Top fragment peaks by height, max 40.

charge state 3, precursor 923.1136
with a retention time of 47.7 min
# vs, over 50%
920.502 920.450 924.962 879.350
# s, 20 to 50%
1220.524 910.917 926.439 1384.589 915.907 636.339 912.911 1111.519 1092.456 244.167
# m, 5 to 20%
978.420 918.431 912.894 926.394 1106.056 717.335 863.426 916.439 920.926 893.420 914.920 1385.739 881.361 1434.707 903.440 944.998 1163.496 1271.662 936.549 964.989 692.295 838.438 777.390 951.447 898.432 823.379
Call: ILKPGDQALGYDIYGANVNDNEMEK [0.90]
Mods: none; Chemical formula: C120H187N31O42S; Theoretical neutral mass: 2766.3171 Da; Share of listed intensity explained: 25%; Specificity: one end was not made by the enzyme
Marked peaks: 636.34 b12^2 | 692.30 y12^2 | 838.44 b16^2 | 879.35 y7 | 936.55 b9 | 945.00 b18^2 | 978.42 y8 | 1092.46 y9 | 1163.50 y10 | 1220.52 y11 | 1271.66 b12

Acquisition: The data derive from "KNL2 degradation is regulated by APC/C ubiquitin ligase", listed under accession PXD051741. The biological source of the sample is Arabidopsis thaliana. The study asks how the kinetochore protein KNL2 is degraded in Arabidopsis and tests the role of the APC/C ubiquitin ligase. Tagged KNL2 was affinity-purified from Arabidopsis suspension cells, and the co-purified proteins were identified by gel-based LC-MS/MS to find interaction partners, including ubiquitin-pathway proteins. GS-tagged KNL2 was affinity-purified on IgG magnetic beads from PSB-D cell extracts, separated by SDS-PAGE, and the gel lanes were sliced and digested in-gel with trypsin. Peptides were run on a C18 nanoLC coupled to a maXis plus UHR-QTOF with DDA and CID. The sample: extract: IgG bead affinity purification, in-gel tryptic digest. Enzyme used for proteolysis: trypsin. Data were collected on maXis.